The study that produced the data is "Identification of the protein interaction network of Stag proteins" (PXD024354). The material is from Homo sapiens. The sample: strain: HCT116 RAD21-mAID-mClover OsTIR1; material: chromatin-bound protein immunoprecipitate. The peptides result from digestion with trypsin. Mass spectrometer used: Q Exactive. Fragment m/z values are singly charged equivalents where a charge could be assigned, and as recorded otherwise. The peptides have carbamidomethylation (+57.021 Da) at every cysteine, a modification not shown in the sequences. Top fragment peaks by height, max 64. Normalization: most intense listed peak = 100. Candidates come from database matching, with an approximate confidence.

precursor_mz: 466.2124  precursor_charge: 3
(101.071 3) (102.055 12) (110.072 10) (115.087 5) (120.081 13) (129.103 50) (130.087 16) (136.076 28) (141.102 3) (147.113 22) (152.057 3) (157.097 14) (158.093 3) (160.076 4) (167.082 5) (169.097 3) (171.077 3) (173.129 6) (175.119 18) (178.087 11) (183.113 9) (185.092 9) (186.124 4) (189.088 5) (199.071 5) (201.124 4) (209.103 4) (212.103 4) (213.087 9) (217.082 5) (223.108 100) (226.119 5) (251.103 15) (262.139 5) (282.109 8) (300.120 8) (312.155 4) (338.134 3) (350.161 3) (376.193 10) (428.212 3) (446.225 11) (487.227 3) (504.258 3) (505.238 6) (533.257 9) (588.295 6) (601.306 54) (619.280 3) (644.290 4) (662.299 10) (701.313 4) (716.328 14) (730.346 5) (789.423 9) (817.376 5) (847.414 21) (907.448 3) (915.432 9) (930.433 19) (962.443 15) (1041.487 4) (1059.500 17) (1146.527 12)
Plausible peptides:
1. SYSPDGKESPSDK (0.99)
Mods: none | Error: -0.0 ppm | Backbone bonds with an ion: 9 of 12 | Protein: Matrin-3 (MATR3, P43243) | Organism: Homo sapiens | Observed mass: 1395.615 Da | Residues the ladder does not order: S1-Y2, G6-K7, P10-S11
Peak assignments: 102.055 imm. E, 129.103 y(1)-H2O, 130.087 y(1)-NH3, 136.076 imm. Y, 147.113 y(1), 157.097 int(SP-CO), 167.082 int(SP-H2O), 185.092 int(SP), 186.124 int(GK), 189.088 int(ES-CO), 199.071 int(ES-H2O), 213.087 int(PD), 217.082 int(ES), 223.108 a(2), 251.103 b(2), 262.139 y(2), 282.109 int(SPD-H2O), 300.120 int(SPD), 338.134 b(3), 428.212 y(4)-H2O, 446.225 y(4), 533.257 y(5), 644.290 y(6)-H2O, 662.299 y(6), 847.414 y(8), 962.443 y(9), 1041.487 y(10)-H2O, 1059.500 y(10), 1146.527 y(11)